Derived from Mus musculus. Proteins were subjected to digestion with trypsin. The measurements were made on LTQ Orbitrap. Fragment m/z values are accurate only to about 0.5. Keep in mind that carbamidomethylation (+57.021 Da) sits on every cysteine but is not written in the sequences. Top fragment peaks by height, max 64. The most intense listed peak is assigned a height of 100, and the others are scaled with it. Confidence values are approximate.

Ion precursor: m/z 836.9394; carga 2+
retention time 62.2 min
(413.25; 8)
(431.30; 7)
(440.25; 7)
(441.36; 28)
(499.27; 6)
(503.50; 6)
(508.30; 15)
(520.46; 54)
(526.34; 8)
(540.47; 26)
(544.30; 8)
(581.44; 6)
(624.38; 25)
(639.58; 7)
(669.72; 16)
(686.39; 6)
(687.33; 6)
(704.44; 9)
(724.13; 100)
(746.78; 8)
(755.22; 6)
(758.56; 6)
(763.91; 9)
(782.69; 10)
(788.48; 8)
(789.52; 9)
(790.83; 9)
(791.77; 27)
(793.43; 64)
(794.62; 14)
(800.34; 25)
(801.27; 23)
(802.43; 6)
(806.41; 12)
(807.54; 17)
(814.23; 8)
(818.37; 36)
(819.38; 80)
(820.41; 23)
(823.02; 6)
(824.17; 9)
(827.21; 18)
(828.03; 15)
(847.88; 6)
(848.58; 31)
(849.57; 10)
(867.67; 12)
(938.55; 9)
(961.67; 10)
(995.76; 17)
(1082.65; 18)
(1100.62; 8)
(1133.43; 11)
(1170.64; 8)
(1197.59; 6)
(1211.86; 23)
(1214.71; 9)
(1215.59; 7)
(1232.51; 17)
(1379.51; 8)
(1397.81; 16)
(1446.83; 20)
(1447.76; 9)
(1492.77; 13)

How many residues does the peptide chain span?
Residues: 15.

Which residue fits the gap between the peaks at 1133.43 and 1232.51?
For a gap of 99.08, the match is valine (V), with residue mass 99.07.

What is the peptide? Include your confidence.
1. FQSVESGANNVVFIR[Label:13C(6)], probability 99%

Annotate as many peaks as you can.
* 441.36 = y3
* 540.47 = y4
* 639.58 = y5
* 788.48 = b8-18
* 789.52 = b8-17
* 806.41 = b8
* 867.67 = y7
* 938.55 = y8
* 995.76 = y9
* 1082.65 = y10
* 1133.43 = b11
* 1211.86 = y11
* 1214.71 = b12-18
* 1232.51 = b12
* 1397.81 = y13
* 1492.77 = b14

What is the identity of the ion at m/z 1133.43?
The peak at m/z 1133.43 comes from b11, that is, the first 11 residues (FQSVESGANNV), charge 1+.

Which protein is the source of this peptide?
THUMP domain-containing protein 1 (Thumpd1, Q99J36), residues 117 to 131.

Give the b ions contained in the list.
b8, b11, b12 and b14.

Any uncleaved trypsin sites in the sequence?
Zero.